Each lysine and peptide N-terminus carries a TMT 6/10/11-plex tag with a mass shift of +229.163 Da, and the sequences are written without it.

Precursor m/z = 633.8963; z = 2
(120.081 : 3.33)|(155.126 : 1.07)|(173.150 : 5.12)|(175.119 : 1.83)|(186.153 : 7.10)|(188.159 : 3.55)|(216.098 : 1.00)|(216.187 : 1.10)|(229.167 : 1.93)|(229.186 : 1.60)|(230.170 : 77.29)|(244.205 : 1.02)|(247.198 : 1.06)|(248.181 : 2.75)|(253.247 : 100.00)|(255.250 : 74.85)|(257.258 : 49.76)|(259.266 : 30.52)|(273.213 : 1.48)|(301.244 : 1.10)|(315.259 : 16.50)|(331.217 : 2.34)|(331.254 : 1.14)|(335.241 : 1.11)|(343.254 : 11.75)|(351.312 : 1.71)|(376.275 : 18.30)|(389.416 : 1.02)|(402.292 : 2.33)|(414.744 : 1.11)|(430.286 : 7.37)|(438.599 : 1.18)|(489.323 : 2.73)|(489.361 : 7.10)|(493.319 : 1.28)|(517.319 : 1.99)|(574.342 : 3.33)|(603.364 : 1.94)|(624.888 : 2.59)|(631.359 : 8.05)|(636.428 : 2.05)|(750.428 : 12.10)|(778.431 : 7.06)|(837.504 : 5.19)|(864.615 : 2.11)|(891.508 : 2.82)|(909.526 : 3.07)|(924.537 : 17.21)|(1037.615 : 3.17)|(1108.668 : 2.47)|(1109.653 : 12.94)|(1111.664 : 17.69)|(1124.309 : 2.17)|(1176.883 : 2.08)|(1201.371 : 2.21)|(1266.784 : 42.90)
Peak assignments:
376.275	y1
489.361	y2
636.428	y3
837.504	y6
924.537	y7
343.254	b1
430.286	b2
517.319	b3
574.342	b4
631.359	b5
778.431	b6
891.508	b7
315.259	a1
402.292	a2
489.323	a3
603.364	a5
624.888	prec-H2O++
1266.784	prec
120.081	immonium F
230.170	tag ion
Proposed peptide: ISSGGFLK (99%)
Chemical formula: C53[13C]8H101N11[15N]2O15 | Theoretical neutral mass: 1265.7749 Da | Mass error: +2.5 ppm | Share of listed intensity explained: 40% | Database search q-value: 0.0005 | Source protein: Long-chain-fatty-acid--CoA ligase (KIW84_025425, A0A9D5BD63) | Residues: 336-343 | Protein's organism: Pisum sativum | Residues whose order the peaks leave open: none

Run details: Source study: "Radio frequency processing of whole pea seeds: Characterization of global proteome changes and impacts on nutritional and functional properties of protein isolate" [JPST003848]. Biological source: Lathyrus oleraceus subsp. oleraceus. The sample: material: seed protein isolate. The enzyme used for digestion was trypsin. The mass spectrometer used for acquisition was Q Exactive.